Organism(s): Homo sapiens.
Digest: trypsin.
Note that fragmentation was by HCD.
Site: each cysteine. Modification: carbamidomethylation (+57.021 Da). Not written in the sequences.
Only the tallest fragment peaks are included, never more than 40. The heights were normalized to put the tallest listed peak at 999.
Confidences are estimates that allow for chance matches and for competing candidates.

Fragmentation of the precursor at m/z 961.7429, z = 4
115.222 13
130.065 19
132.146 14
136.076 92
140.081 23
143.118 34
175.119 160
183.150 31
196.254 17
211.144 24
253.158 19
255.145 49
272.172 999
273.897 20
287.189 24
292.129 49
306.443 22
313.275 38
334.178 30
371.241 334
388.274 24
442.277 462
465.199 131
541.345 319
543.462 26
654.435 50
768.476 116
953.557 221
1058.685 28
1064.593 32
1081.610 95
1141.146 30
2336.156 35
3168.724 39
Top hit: AVYQSMCKPITGTIN(+0.98)DLNQQVWTLQGQNLVAVPR
Chance of being right: 25%
Runners-up: AVYQSMCKPITGTINDLN(+0.98)QQVWTLQGQNLVAVPR (confidence 25%); AVYQSMCKPITGTINDLNQQ(+0.98)VWTLQGQNLVAVPR (confidence 15%); AVYQSMCKPITGTINDLNQ(+0.98)QVWTLQGQNLVAVPR (confidence 15%)
Neutral mass: 3842.942 Da
What each peak is under the best match:
136.076  Imm-Y
143.118  a_2
175.119  y_1
183.150  PI-CO internal
211.144  PI internal
255.145  y_2-NH3
272.172  y_2
292.129  YQ internal
334.178  b_3
371.241  y_3
442.277  y_4
541.345  y_5
654.435  y_6
768.476  y_7
953.557  y_9
1064.593  y_10-NH3
1081.610  y_10